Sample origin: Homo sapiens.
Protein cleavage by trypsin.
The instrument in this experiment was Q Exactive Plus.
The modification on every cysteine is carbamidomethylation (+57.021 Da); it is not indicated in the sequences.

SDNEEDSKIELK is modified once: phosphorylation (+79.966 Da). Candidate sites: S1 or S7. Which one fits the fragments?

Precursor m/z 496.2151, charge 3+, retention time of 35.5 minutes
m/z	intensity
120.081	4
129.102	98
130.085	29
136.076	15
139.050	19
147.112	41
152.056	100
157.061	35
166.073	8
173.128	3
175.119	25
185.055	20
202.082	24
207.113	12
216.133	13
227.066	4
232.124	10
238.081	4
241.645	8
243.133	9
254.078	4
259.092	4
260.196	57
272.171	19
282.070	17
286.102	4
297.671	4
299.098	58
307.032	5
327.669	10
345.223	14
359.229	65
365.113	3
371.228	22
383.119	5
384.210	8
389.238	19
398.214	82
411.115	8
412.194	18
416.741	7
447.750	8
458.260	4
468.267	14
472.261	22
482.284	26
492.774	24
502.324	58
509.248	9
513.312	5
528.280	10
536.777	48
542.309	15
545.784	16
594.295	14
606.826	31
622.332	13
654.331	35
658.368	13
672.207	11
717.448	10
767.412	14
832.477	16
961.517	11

It sits on S1: S(+79.97)DNEEDSKIELK. It is S1, and not S7, that fits y6++ at 359.229, y9++ at 545.784 and y7+ at 832.477.

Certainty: very strong
Explained peaks: 147.11 = y1+ +K | 260.20 = y2+ +L | 389.24 = y3+ +E | 502.32 = y4+ +I | 717.45 = y6+ +SK | 359.23 = y6++ | 832.48 = y7+ +D | 416.74 = y7++ | 961.52 = y8+ +E | 545.78 = y9++ +E | 129.10 = y1-H2O+ | 130.09 = y1-NH3+ | 371.23 = y3-H2O+ | 472.26 = y8-H2O++ | 536.78 = y9-H2O++ | 594.30 = y10-NH3++ | 185.06 = b2-H3PO4+ | 299.10 = b3-H3PO4+ | 672.21 = b6-H3PO4+ | 458.26 = int. SKIE